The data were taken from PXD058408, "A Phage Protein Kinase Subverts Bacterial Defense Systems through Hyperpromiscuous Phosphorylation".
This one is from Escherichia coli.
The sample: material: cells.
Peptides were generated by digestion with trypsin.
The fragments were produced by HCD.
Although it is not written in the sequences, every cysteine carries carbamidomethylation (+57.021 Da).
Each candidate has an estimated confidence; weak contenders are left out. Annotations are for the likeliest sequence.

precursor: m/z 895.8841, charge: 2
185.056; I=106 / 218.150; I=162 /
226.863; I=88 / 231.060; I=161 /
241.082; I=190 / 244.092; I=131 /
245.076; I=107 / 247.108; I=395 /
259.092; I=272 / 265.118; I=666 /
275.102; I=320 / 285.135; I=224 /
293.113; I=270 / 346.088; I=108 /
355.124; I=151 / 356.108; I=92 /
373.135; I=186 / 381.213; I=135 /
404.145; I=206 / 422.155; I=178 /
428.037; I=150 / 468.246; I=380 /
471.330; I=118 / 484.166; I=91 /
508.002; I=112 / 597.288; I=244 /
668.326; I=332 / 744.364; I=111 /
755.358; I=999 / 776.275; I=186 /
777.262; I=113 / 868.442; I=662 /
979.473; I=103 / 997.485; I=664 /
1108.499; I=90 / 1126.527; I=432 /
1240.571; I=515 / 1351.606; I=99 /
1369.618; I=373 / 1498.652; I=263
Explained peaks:
m/z 755.358: y7
m/z 265.118: a2
m/z 997.485: y9
m/z 868.442: y8
m/z 1240.571: y11
m/z 1126.527: y10
m/z 468.246: y4
m/z 1369.618: y12
m/z 668.326: y6
m/z 275.102: b2-H2O
m/z 259.092: internal EE
m/z 293.113: b2
m/z 1498.652: y13
m/z 597.288: y5
m/z 404.145: b3-H2O
m/z 241.082: internal EE-H2O
m/z 373.135: internal EEN
m/z 776.275: b6-H2O
m/z 422.155: b3
m/z 218.150: y2
m/z 355.124: internal EEN-H2O
m/z 381.213: y3
m/z 244.092: internal EN
m/z 777.262: b6-NH3
m/z 979.473: y9-H2O
m/z 1351.606: y12-H2O
Candidate peptides: {"EYEENEELSAESYAK": "secure, 99%"}
Modifications: none
Molecular formula: C76H111N17O33
Calculated monoisotopic mass: 1789.7530 Da
Error: +0.4 ppm
Intensity explained: 81%
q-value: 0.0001
Neutral mass: 1789.754 Da